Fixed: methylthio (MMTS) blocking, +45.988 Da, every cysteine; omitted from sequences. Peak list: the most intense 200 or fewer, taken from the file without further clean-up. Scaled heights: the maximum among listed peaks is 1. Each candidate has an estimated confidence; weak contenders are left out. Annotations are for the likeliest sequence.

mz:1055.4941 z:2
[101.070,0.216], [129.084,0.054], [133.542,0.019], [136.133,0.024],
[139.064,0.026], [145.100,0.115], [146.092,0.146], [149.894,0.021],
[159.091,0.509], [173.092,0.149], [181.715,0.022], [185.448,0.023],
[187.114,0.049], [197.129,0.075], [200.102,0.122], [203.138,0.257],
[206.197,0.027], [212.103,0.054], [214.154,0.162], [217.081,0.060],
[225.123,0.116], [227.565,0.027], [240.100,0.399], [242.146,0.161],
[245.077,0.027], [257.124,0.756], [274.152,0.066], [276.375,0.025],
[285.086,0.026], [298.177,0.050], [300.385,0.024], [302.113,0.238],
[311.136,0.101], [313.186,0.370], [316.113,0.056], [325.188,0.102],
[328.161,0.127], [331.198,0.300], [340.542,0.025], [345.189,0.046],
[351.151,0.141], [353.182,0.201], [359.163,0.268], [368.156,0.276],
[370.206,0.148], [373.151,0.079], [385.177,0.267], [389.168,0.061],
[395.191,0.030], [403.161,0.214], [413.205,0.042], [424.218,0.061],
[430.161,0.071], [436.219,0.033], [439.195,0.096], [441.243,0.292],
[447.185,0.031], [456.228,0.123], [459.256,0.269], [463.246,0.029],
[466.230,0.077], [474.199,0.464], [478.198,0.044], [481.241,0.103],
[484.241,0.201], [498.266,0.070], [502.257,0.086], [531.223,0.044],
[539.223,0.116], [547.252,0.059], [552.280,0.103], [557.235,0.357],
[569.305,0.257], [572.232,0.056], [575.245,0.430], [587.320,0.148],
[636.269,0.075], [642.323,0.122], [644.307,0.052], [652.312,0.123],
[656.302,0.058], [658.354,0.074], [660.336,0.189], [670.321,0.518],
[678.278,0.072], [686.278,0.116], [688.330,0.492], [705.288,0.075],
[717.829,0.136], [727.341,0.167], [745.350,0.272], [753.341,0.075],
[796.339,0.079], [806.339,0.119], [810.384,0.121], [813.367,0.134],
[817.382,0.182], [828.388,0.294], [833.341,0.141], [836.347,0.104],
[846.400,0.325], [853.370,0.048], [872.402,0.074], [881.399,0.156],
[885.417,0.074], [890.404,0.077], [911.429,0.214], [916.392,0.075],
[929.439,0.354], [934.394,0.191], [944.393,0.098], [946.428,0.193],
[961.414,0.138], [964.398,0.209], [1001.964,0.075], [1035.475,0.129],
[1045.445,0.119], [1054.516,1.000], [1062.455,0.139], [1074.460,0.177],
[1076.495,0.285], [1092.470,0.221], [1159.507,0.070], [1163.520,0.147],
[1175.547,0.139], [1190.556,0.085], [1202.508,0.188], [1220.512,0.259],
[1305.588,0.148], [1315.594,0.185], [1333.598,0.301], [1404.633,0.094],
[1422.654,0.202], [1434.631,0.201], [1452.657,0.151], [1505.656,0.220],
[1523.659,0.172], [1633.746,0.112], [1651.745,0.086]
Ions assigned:
203.138,y2 +LA
331.198,y3 +Q
459.256,y4 +Q
587.320,y5 +Q
658.354,y6 +A
1163.520,y10
1422.654,y13 +GTT
173.092,b2 +TA
474.199,b4 +WD
575.245,b5 +T
688.330,b6 +L
745.350,b7 +G
846.400,b8 +T
1523.659,b14
1651.745,b15 +Q
313.186,y3-H2O
441.243,y4-H2O
1404.633,y13-H2O
557.235,b5-H2O
670.321,b6-H2O
727.341,b7-H2O
828.388,b8-H2O
929.439,b9-H2O
1076.495,b10-H2O
1190.556,b11-H2O
1305.588,b12-H2O
1434.631,b13-H2O
1505.656,b14-H2O
145.100,a2
547.252,a5
660.336,a6
316.113,int DEA
328.161,int AQQ
370.206,int QQL
373.151,int AWD
403.161,int WDT
498.266,int QQQL
101.070,Imm-Q
159.091,Imm-W
Best candidate: TAWDTLGTTFNDEAQQQLA [0.99]
Modified residues: none | Theoretical neutral mass: 2108.9651 Da | Precursor mass error: +4.1 ppm | Intensity explained: 42% | Order taken from the database: T1-A2, W3-D4, F10-E13, L18-A19

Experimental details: The biological material was derived from Heligmosomoides polygyrus bakeri. Sample details: material: excretory-secretory products; time: L4 stage (6 days post infection). Enzymatic digestion was performed using trypsin. What were the spectra measured on? LTQ Orbitrap Elite.